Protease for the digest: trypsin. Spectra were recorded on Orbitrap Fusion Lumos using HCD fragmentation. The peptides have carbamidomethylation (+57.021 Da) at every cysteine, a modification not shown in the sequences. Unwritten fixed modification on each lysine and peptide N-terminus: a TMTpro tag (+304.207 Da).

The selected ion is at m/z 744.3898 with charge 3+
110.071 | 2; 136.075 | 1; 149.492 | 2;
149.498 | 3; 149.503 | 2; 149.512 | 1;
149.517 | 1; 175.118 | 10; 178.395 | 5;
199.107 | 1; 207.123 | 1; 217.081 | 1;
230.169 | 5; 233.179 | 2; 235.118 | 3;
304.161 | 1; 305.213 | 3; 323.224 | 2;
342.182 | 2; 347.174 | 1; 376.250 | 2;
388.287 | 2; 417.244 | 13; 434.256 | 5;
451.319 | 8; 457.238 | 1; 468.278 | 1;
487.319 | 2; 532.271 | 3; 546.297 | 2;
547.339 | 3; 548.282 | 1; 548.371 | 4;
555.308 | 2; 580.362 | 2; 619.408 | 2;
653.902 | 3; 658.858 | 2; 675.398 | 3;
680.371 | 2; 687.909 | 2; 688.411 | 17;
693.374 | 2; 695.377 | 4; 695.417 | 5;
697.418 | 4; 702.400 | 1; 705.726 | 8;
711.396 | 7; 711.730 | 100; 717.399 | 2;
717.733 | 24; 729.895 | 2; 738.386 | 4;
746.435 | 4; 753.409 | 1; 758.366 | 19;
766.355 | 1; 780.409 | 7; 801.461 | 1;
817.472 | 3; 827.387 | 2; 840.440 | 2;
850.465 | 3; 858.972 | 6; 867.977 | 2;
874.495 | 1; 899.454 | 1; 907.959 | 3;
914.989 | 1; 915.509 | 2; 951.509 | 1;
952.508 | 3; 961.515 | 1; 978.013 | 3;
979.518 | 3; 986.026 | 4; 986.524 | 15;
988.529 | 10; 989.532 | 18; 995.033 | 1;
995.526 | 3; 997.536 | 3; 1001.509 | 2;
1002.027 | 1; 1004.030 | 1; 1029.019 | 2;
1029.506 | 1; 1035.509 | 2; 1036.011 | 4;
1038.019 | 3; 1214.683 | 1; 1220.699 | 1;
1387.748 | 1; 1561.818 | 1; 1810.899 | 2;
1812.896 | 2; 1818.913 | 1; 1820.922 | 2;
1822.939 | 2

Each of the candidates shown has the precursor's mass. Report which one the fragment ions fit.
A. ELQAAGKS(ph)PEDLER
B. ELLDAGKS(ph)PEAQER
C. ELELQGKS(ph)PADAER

Choose A, ELQAAGKS(ph)PEDLER. Match counts for b and y ions: 15 for A, 6 for B and 6 for C.

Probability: 99%
Fragment assignments: {"175.118": "y1", "304.161": "y2", "417.244": "y3", "532.271": "y4", "758.366": "y6", "899.454": "y13^2+", "434.256": "b1", "547.339": "b2", "675.398": "b3", "746.435": "b4", "817.472": "b5", "874.495": "b6", "653.902": "b7^2+", "907.959": "b11^2+", "1029.019": "b13^2+", "827.387": "y7-H3PO4", "658.858": "y9-H3PO4^2+", "1387.748": "y10-H3PO4", "729.895": "y11-H3PO4^2+", "688.411": "b8-H3PO4^2+", "801.461": "b10-H3PO4^2+", "858.972": "b11-H3PO4^2+", "915.509": "b12-H3PO4^2+", "711.730": "precursor-H3PO4^3+", "738.386": "precursor-H2O^3+", "305.213": "tag ion"}